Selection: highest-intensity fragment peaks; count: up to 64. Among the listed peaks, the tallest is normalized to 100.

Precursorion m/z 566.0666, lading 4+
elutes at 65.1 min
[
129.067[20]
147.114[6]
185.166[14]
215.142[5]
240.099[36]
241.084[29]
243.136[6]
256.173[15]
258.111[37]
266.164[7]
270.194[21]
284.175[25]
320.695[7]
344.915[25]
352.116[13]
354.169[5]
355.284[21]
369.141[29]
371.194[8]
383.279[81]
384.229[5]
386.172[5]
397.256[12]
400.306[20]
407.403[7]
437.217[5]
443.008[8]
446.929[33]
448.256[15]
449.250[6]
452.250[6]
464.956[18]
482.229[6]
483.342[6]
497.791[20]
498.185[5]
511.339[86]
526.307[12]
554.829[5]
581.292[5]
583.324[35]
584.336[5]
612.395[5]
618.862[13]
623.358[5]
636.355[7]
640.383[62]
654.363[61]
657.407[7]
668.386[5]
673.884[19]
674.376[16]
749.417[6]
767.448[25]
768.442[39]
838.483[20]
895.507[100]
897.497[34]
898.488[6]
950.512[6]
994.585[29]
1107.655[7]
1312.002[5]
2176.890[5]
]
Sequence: RLIQEQEQELVGALAADLHK 0.99
Mods: none; Elemental formula: C98H165N29O32; Monoisotopic mass: 2260.2175 Da; Share of listed intensity explained: 70%; Bonds covered: 16 of 19; Source protein: Aldehyde dehydrogenase, dimeric NADP-preferring (ALDH3A1, P30838)
Fragment matches: 129.067 = internal-GA, 147.114 = y1+, 215.142 = internal-EL-CO, 240.099 = internal-QE-H2O, 243.136 = internal-EL, 256.173 = b4++, 258.111 = internal-QE, 266.164 = y2-H2O+, 270.194 = b2+, 284.175 = y2+, 320.695 = b5++, 355.284 = a3+, 371.194 = internal-IQE, 383.279 = b3+, 384.229 = y7++, 386.172 = internal-QEQ, 397.256 = y3+, 437.217 = internal-ADLH, 448.256 = y9++, 449.250 = b7++, 483.342 = a4+, 497.791 = y10++, 511.339 = b4+, 583.324 = y5+, 623.358 = b5-NH3+, 636.355 = y6-H2O+, 640.383 = b5+, 654.363 = y6+, 673.884 = y13-H2O++, 674.376 = y13-NH3++, 767.448 = y7+, 768.442 = b6+, 838.483 = y8+, 895.507 = y9+, 1107.655 = y11+

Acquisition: Material from Homo sapiens was analysed. The experiment used HCD for fragmentation.